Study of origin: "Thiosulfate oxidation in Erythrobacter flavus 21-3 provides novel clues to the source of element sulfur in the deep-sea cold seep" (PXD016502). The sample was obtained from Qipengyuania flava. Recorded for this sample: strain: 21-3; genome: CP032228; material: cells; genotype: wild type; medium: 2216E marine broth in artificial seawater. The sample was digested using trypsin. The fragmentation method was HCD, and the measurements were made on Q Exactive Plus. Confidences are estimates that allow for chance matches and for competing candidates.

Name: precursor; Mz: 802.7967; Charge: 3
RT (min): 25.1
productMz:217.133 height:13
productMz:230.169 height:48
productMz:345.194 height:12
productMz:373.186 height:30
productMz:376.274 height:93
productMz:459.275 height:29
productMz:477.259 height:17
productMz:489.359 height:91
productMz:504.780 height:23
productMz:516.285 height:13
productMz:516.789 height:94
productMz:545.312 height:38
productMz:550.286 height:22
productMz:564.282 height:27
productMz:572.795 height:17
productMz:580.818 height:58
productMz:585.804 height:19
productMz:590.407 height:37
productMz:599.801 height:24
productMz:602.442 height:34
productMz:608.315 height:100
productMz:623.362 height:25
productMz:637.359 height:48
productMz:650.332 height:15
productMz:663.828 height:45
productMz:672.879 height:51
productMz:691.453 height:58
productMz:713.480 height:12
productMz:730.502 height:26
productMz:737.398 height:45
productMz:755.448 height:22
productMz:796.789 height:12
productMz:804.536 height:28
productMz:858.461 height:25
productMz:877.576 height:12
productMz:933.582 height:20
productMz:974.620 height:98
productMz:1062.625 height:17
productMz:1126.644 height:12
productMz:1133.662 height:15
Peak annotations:
* 516.789 = b5++
* 376.274 = y1
* 489.359 = y2
* 691.453 = y4
* 580.818 = b6++
* 672.879 = b8++
* 230.169 = intact tag
* 637.359 = b7++
* 737.398 = b9++
* 590.407 = y3
* 459.275 = b4++
* 804.536 = y5
* 858.461 = b11++
* 933.582 = y6
* 1062.625 = y7
* 1133.662 = y8
* 796.789 = parent-H2O+++
Interpretation: (tmt)-QK(tmt)SDDQLAEELTTLK(tmt) (99%)
PTMs: a TMT 6/10/11-plex tag on the N-terminus, a TMT 6/10/11-plex tag on K2 and a TMT 6/10/11-plex tag on K15
Precursor mass error: +2.5 ppm
Intensity explained: 54%
Protein match: Large ribosomal subunit protein uL29 (rpmC, A0A222ET77)
Neutral mass: 2405.368 Da
Residues the ladder does not order: Q1-D4